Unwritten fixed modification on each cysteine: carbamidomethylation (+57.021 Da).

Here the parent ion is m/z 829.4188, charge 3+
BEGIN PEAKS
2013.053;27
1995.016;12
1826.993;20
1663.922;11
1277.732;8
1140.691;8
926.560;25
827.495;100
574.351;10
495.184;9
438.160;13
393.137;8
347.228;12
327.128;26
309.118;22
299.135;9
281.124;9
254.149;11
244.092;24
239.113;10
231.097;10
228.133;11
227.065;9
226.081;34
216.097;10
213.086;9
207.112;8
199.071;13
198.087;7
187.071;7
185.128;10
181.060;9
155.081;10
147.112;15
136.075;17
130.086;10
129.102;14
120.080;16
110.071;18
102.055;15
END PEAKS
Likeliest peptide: ENTEGEYSGIEHTIVPGVVQSIK - probable, 90%
Monoisotopic mass: 2485.2336 Da
Mass error: +0.4 ppm
Explained intensity: 76%
Backbone bonds with an ion: 10 of 22
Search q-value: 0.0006
Protein match: Isocitrate dehydrogenase [NAD] subunit 2, mitochondrial (DASC09_009100, A0AAV5QGK1)
Order not fixed by the main ion series: E1-N2, T3-E4, G5-E6, S8-H12, T13-I14, P16-V18, V19-Q20, S21-I22
Peak labels:
a1	102.055
immonium H	110.071
y1-H2O	129.102
y1-NH3	130.086
immonium Y	136.075
y1	147.112
int PG	155.081
int EG	187.071
int TE-H2O	213.086
a2	216.097
b2-H2O	226.081
b2-NH3	227.065
int VQ	228.133
int TE	231.097
int HT	239.113
b2	244.092
int VPG	254.149
b3-H2O	327.128
y3	347.228
y5	574.351
y8	827.495
y9	926.560
y11	1140.691
y16	1663.922
y17	1826.993
y19	2013.053

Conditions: Proteins were cut into peptides with trypsin. Tandem mass spectra were obtained on Q Exactive. Fragments with a clear isotope pattern were recalculated as singly charged ions.